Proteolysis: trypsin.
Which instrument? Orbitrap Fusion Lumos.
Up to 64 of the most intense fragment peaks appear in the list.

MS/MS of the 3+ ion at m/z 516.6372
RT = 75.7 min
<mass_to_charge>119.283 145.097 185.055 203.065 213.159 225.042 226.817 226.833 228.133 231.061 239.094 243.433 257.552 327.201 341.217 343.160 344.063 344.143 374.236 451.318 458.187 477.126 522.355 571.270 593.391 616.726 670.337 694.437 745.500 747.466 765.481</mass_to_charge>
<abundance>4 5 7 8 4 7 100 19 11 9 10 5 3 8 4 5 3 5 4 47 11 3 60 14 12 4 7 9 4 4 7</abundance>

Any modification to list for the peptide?
Yes. To report: a TMTpro tag on K12.

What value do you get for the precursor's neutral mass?
Applying (m/z − 1.00728) × 3 yields 1546.890 Da.

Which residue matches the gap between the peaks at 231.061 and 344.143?
Subtraction gives 113.082, which matches the residue mass of leucine or isoleucine (L/I) (113.084).

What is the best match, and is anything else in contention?
DDLNLVLATAAK(tmtpro)
Chance of being right: 0.99

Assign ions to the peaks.
451.32: y1; 522.36: y2; 593.39: y3; 694.44: y4; 765.48: y5; 231.06: b2; 344.14: b3; 458.19: b4; 571.27: b5; 670.34: b6; 747.47: y5-H2O; 374.24: y5-H2O^2; 203.07: a2; 213.16: int. LV; 228.13: int. LN; 327.20: int. NLV; 341.22: int. LNL; 343.16: int. DLN